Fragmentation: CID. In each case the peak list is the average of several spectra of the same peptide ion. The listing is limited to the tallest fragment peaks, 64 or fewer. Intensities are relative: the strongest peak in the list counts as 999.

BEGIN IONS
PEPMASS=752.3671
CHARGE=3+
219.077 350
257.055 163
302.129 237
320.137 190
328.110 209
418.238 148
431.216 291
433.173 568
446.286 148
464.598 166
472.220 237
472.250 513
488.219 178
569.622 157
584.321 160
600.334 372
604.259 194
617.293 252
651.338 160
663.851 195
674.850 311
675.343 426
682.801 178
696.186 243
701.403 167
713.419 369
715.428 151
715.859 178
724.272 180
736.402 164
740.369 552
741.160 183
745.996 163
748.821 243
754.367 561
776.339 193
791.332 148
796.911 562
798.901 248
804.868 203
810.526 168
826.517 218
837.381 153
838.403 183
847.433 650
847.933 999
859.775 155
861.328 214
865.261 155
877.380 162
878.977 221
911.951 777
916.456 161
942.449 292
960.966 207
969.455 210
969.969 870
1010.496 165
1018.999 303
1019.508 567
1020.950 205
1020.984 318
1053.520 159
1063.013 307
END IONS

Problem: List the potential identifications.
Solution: MSVDETLMC(cam)SFQILKPAER
Estimated confidence: 0.99

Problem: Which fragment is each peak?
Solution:
219.077	b2
302.129	int SVD
433.173	b4
472.250	y4
600.334	y5
674.850	y11++
675.343	y11++ iso1
713.419	y6
740.369	y12++
776.339	b7
796.911	y13++
826.517	y7
847.433	y14++
847.933	y14++ iso1
911.951	y15++
960.966	y16-NH3++
969.455	y16++
1010.496	y17-NH3++
1018.999	y17++
1019.508	y17++ iso1
1053.520	y18-H2O++